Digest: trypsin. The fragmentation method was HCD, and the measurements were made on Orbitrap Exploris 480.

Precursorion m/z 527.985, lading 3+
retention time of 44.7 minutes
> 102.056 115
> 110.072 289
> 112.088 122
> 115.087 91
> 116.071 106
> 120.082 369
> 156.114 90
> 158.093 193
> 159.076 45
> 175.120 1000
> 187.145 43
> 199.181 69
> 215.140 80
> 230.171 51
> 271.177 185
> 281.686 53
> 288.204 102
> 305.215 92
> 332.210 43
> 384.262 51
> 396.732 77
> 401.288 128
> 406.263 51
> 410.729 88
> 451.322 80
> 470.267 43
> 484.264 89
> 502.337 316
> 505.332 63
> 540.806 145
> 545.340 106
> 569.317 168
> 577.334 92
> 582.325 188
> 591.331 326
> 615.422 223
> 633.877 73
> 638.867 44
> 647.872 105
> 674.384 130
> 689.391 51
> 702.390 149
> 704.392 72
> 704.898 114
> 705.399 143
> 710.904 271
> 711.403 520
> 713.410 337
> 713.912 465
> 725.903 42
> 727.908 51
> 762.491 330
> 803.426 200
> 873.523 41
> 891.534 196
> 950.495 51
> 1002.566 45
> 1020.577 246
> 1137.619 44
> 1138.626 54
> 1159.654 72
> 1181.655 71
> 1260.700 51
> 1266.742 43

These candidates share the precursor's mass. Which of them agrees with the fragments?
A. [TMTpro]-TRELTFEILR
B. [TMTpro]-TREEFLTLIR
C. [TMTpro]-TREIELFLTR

Option B, [TMTpro]-TREEFLTLIR. Matched fragment ions of the b and y series: 10 for A, 16 for B and 5 for C.

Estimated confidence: 99%
Peak identities:
* 175.120 = y1
* 120.082 = immonium F
* 762.491 = y6
* 591.331 = b7 2+
* 502.337 = y4
* 1020.577 = y8
* 615.422 = y5
* 803.426 = b4-NH3
* 891.534 = y7
* 158.093 = y1-NH3
* 582.325 = b7-H2O 2+
* 271.177 = y2-NH3
* 540.806 = b6 2+
* 674.384 = b3-NH3
* 401.288 = y3
* 112.088 = immonium R-NH3
* 102.056 = immonium E
* 545.340 = b2-NH3
* 647.872 = b8 2+
* 288.204 = y2
* 305.215 = whole tag
* 484.264 = b5 2+
* 410.729 = b4 2+
* 215.140 = internal LT
* 1159.654 = y9-NH3
* 1181.655 = b7
* 281.686 = b2 2+
* 950.495 = b5-NH3
* 384.262 = y3-NH3
* 406.263 = b1
* 1002.566 = y8-H2O
* 638.867 = b8-H2O 2+
* 187.145 = internal LT-CO
* 873.523 = y7-H2O